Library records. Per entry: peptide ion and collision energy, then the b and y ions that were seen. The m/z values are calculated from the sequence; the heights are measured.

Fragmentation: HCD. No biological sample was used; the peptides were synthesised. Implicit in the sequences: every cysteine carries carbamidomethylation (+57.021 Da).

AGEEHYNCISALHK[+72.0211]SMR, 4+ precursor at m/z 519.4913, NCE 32
* 501.263 / 100 <y(8)^2+>
* 730.366 / 49 <y(5)>
* 1001.520 / 48 <y(8)>
* 365.687 / 48 <y(5)^2+>
* 593.308 / 39 <y(4)>
* 129.066 / 34 <b(2)>
* 175.119 / 28 <y(1)>
* 422.229 / 23 <y(6)^2+>
* 393.191 / 22 <y(3)>
* 843.451 / 20 <y(6)>
* 457.747 / 13 <y(7)^2+>
* 668.640 / 12 <y(16)^3+>
* 557.805 / 12 <y(9)^2+>
* 244.127 / 12 <y(5)^3+>
* 914.488 / 11 <y(7)>
* 801.316 / 10 <b(7)>
* 1114.604 / 9 <y(9)>
* 401.162 / 7 <b(7)^2+>
* 387.151 / 6 <b(4)>
* 258.108 / 6 <b(3)>
* 524.210 / 5 <b(5)>
* 537.719 / 3 <b(9)^2+>
* 306.159 / 3 <y(2)>
* 616.754 / 2 <b(11)^2+>
* 634.282 / 2 <b(16)^3+>
* 687.273 / 2 <b(6)>
* 262.609 / 1 <b(5)^2+>
* 950.919 / 1 <b(16)^2+>
* 297.157 / 1 <y(4)^2+>
* 973.946 / 1 <y(15)^2+>

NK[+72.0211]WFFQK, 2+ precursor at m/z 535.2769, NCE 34
* 315.166 / 100 <b(2)>
* 755.388 / 92 <y(5)>
* 422.240 / 67 <y(3)>
* 569.308 / 63 <y(4)>
* 147.113 / 33 <y(1)>
* 275.171 / 31 <y(2)>
* 501.246 / 28 <b(3)>
* 955.504 / 9 <y(6)>
* 648.314 / 9 <b(4)>
* 478.255 / 5 <y(6)^2+>
* 398.195 / 2 <b(5)^2+>
* 795.382 / 2 <b(5)>
* 285.158 / 1 <y(4)^2+>

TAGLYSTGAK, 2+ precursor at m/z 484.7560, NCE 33
* 694.341 / 100 <b(7)>
* 147.113 / 75 <y(1)>
* 463.251 / 72 <y(5)>
* 626.314 / 53 <y(6)>
* 822.399 / 31 <b(9)>
* 343.198 / 29 <b(4)>
* 275.171 / 24 <y(3)>
* 218.150 / 15 <y(2)>
* 173.092 / 6 <b(2)>

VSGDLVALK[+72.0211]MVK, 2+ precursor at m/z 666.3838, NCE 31
* 761.459 / 100 <y(6)>
* 860.527 / 87 <y(7)>
* 187.108 / 51 <b(2)>
* 147.113 / 43 <y(1)>
* 359.156 / 34 <b(4)>
* 377.222 / 34 <y(3)>
* 1145.660 / 32 <y(10)>
* 1232.692 / 31 <y(11)>
* 577.338 / 31 <y(4)>
* 472.240 / 24 <b(5)>
* 690.422 / 23 <y(5)>
* 973.611 / 16 <y(8)>
* 1088.638 / 16 <y(9)>
* 571.309 / 8 <b(6)>
* 246.181 / 8 <y(2)>
* 381.233 / 5 <y(6)^2+>
* 642.346 / 5 <b(7)>
* 430.767 / 4 <y(7)^2+>
* 487.309 / 1 <y(8)^2+>
* 1086.586 / 1 <b(10)>
* 573.334 / 1 <y(10)^2+>

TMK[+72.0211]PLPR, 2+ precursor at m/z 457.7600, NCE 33
* 272.172 / 100 <y(2)>
* 385.256 / 50 <y(3)>
* 175.119 / 36 <y(1)>
* 433.212 / 23 <b(3)>
* 530.264 / 7 <b(4)>
* 643.348 / 2 <b(5)>

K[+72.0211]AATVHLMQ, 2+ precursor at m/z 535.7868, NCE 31
* 147.076 / 100 <y(1)>
* 340.690 / 68 <b(6)^2+>
* 272.160 / 53 <b(2)>
* 528.260 / 38 <y(4)>
* 799.413 / 37 <y(7)>
* 680.373 / 33 <b(6)>
* 278.117 / 31 <y(2)>
* 397.232 / 25 <b(7)^2+>
* 343.198 / 22 <b(3)>
* 793.457 / 19 <b(7)>
* 870.450 / 16 <y(8)>
* 627.328 / 11 <y(5)>
* 728.376 / 8 <y(6)>
* 391.201 / 6 <y(3)>
* 543.314 / 5 <b(5)>
* 924.497 / 1 <b(8)>

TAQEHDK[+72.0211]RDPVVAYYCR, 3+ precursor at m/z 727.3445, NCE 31
* 577.265 / 100 <b(9)^2+>
* 675.326 / 55 <b(11)^2+>
* 175.119 / 53 <y(1)>
* 682.279 / 50 <b(6)>
* 173.092 / 29 <b(2)>
* 301.151 / 24 <b(3)>
* 1153.523 / 14 <b(9)>
* 760.379 / 10 <b(13)^2+>
* 724.860 / 9 <b(12)^2+>
* 430.193 / 8 <b(4)>
* 625.792 / 7 <b(10)^2+>
* 841.910 / 6 <b(14)^2+>
* 882.395 / 5 <b(7)>
* 514.255 / 3 <y(8)^2+>
* 1250.576 / 2 <b(10)>
* 571.769 / 2 <y(9)^2+>
* 465.729 / 1 <y(7)^2+>

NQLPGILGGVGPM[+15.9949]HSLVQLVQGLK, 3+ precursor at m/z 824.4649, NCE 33
* 243.109 / 100 <b(2)>
* 356.193 / 36 <b(3)>
* 147.113 / 19 <y(1)>
* 868.480 / 12 <y(17)^2+>
* 445.277 / 10 <y(4)>
* 1058.601 / 9 <y(21)^2+>
* 884.556 / 9 <y(8)>
* 544.345 / 8 <y(5)>
* 317.218 / 6 <y(3)>
* 785.488 / 6 <y(7)>
* 1084.672 / 6 <y(10)>
* 260.197 / 5 <y(2)>
* 657.429 / 4 <y(6)>

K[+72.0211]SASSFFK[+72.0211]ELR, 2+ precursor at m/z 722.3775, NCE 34
* 1156.600 / 100 <y(9)>
* 1243.632 / 86 <y(10)>
* 1085.563 / 76 <y(8)>
* 175.119 / 55 <y(1)>
* 998.531 / 50 <y(7)>
* 288.155 / 39 <b(2)>
* 764.430 / 37 <y(5)>
* 359.193 / 36 <b(3)>
* 911.499 / 36 <y(6)>
* 288.203 / 31 <y(2)>
* 617.362 / 18 <y(4)>
* 417.246 / 12 <y(3)>
* 446.225 / 7 <b(4)>

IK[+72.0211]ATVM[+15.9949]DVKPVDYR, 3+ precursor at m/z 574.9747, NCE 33
* 338.182 / 100 <y(2)>
* 649.330 / 60 <y(5)>
* 705.358 / 23 <y(12)^2+>
* 777.425 / 20 <y(6)>
* 314.207 / 16 <b(2)>
* 805.416 / 11 <y(13)^2+>
* 876.494 / 11 <y(7)>
* 991.521 / 11 <y(8)>
* 669.840 / 10 <y(11)^2+>
* 175.119 / 8 <y(1)>
* 569.782 / 7 <y(9)^2+>
* 385.245 / 7 <b(3)>
* 619.316 / 6 <y(10)^2+>
* 1138.556 / 5 <y(9)>
* 453.209 / 3 <y(3)>
* 585.361 / 3 <b(5)>
* 325.169 / 3 <y(5)^2+>
* 847.423 / 3 <b(7)>
* 486.292 / 2 <b(4)>
* 389.216 / 2 <y(6)^2+>
* 1237.625 / 2 <y(10)>
* 552.278 / 2 <y(4)>
* 366.702 / 1 <b(6)^2+>
* 1338.672 / 1 <y(11)>
* 438.751 / 1 <y(7)^2+>
* 496.264 / 1 <y(8)^2+>

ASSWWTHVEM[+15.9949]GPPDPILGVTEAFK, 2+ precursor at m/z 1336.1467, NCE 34
* 1074.619 / 100 <y(10)>
* 595.309 / 56 <y(5)>
* 751.398 / 55 <y(7)>
* 294.181 / 48 <y(2)>
* 864.483 / 39 <y(8)>
* 365.218 / 38 <y(3)>
* 1383.752 / 29 <y(13)>
* 147.113 / 26 <y(1)>
* 494.261 / 23 <y(4)>
* 1440.773 / 14 <y(14)>
* 694.377 / 14 <y(6)>
* 1286.699 / 6 <y(12)>
* 1716.851 / 6 <y(16)>
* 1189.646 / 5 <y(11)>
* 1089.520 / 4 <b(20)^2+>